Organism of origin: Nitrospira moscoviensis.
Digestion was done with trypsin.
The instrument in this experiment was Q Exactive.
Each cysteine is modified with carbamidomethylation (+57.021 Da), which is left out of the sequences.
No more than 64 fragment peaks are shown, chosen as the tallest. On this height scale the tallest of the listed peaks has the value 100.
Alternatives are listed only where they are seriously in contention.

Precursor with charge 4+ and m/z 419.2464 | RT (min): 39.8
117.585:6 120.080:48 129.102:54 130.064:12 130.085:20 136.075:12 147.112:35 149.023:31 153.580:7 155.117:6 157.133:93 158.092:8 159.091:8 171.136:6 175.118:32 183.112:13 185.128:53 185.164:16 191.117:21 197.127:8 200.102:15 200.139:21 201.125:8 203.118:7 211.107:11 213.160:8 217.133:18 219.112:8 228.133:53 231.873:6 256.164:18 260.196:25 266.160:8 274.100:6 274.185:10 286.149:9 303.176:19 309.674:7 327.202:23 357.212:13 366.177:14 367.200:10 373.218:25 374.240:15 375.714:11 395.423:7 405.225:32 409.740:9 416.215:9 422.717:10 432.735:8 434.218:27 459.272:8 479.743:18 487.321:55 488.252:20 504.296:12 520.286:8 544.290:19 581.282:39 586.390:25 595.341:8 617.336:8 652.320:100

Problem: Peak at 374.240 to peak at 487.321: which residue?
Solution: The residue matching the gap of 113.081 is leucine or isoleucine (L/I), residue mass 113.084.

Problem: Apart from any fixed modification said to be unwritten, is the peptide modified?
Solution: No, none to report.

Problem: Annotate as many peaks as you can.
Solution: {"y1": 147.112, "y2": 260.196, "y3": 374.240, "y4": 487.321, "y5": 586.390, "b3": 366.177, "b7^2": 367.200, "b9^2": 488.252, "y1-H2O": 129.102, "y1-NH3": 130.085, "y3-NH3": 357.212, "b2-H2O": 211.107, "b8-NH3^2": 422.717, "b9-NH3^2": 479.743, "a2": 201.125, "NLV internal": 327.202}

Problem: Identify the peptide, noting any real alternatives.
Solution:
* LDHKPAAQNLVLNIK, 0.99